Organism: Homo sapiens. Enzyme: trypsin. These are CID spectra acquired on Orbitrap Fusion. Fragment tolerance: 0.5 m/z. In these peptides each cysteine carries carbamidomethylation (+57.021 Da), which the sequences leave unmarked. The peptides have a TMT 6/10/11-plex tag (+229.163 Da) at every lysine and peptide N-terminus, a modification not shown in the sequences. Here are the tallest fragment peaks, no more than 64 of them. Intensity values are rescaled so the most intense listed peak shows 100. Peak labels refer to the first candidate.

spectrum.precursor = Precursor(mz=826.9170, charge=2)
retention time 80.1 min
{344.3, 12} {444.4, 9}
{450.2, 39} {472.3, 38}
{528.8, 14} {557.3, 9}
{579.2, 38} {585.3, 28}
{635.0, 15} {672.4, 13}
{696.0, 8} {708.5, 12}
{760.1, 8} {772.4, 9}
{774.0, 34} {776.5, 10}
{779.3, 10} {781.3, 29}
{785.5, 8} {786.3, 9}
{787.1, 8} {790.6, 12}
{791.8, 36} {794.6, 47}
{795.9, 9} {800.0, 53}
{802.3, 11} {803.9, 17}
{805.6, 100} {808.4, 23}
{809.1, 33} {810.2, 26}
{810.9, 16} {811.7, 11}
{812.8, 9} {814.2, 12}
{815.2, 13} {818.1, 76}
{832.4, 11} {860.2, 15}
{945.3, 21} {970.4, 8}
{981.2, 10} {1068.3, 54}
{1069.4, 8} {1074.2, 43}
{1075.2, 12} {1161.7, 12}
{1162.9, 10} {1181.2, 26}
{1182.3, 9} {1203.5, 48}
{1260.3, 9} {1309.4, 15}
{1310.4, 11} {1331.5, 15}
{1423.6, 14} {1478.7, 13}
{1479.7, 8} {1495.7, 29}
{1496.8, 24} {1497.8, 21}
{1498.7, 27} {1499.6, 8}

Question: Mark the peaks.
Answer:
ion	m/z
y4	450.2
y5 +E	579.2
y8 +CIE	981.2
y9 +S	1068.3
y10 +I	1181.2
y11 +Q	1309.4
b1 +N	344.3
b2 +Q	472.3
b3 +I	585.3
b4 +S	672.4
b5 +C	832.4
b6 +I	945.3
b7 +E	1074.2
b8 +E	1203.5
b10 +GA	1331.5
b11 +F	1478.7
b5-H2O	814.2
b5-NH3	815.2
a3	557.3
precursor-H2O 2+	818.1
y9 isotope	1069.4
b7 isotope	1075.2
y10 isotope	1182.3
y11 isotope	1310.4
b11 isotope	1479.7

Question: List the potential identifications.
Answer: NQISCIEEGAFR
Match probability: 99%